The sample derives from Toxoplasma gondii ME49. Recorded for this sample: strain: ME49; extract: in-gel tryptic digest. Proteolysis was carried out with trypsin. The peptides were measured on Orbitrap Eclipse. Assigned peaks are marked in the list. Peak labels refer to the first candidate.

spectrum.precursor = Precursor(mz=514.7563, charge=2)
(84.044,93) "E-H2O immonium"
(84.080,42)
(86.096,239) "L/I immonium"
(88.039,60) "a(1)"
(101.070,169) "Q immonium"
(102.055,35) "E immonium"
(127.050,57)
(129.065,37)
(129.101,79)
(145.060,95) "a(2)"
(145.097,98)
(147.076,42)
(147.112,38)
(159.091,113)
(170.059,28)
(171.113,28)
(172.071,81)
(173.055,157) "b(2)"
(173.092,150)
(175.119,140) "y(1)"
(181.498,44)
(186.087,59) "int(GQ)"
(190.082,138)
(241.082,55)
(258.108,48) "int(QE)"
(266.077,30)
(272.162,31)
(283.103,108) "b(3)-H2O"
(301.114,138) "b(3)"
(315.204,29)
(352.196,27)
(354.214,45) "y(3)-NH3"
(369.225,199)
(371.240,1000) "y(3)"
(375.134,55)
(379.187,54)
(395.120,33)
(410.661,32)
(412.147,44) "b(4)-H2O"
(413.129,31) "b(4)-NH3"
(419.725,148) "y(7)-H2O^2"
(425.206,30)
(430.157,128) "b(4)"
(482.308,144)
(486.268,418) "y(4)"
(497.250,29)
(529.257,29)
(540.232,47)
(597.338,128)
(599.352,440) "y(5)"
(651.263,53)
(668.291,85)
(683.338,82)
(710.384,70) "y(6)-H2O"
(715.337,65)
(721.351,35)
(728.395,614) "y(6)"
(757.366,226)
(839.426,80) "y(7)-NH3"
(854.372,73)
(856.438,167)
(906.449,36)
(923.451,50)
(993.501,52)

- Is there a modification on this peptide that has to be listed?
  No reportable modification.

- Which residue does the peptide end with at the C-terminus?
  Arginine, i.e. R.

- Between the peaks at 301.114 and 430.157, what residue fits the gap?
  Difference 129.043, in line with glutamate (E) (residue mass 129.043).

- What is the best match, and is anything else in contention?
  DGQEIDPVR 99%

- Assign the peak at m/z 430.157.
  m/z 430.157 = b(4); the first 4 residues (DGQE), charge 1+.

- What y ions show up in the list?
  y1, y3, y4, y5 and y6.

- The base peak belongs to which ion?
  The peak at m/z 371.240 is assigned to y(3), which represents the last 3 residues (PVR), charge 1+.

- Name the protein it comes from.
  Citrate synthase (TGME49_268890, S8GIJ1), residues 316 to 324.